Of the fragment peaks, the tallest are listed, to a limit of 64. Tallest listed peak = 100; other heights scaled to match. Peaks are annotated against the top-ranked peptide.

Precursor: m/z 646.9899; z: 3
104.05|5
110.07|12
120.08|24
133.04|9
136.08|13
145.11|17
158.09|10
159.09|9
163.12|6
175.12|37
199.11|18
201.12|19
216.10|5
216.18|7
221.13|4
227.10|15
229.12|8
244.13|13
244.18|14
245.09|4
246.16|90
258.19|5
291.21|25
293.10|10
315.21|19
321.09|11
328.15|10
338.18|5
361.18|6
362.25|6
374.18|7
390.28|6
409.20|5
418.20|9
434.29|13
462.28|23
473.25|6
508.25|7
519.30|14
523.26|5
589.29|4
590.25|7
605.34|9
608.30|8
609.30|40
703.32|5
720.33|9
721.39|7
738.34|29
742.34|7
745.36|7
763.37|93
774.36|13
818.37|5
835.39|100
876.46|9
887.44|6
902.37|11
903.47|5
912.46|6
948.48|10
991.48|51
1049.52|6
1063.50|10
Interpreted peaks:
175.12 y1
246.16 y2
361.18 y3
508.25 y4
609.30 y5
738.34 y6
835.39 y7
418.20 y7^2+
948.48 y8
1063.50 y9
244.18 b1
315.21 b2
462.28 b3
519.30 b4
763.37 b6
876.46 b7
991.48 b8
158.09 y1-NH3
720.33 y6-H2O
818.37 y7-NH3
409.20 y7-H2O^2+
745.36 b6-H2O
216.18 a1
434.29 a3
199.11 internal PE-CO
201.12 internal DI-CO
227.10 internal PE
229.12 internal DI
328.15 internal PET
590.25 internal PETFD
120.08 imm(F)
145.11 tag ion
ID: [iTRAQ4plex]-VAFGEDIDLPETFDAR
Assignment confidence: 0.99
Mods: an iTRAQ 4-plex tag on the N-terminus | Elemental formula: C84[13C]3H131N20[15N]O29 | Theoretical neutral mass: 1937.9493 Da | Precursor error: -0.7 ppm | Bond coverage: 14 of 15 | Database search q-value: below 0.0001

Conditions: Source organism: Mus musculus. Cmtm4 knockout mice made by CRISPR-Cas9 show male infertility. Sperm proteins from pooled knockout and wild-type mice were compared by iTRAQ-labelled quantitative proteomics. Recorded for this sample: material: sperm; itraq mix: Cmtm4 knockout and wild type. Digest: trypsin. Instrument for these spectra: Q Exactive.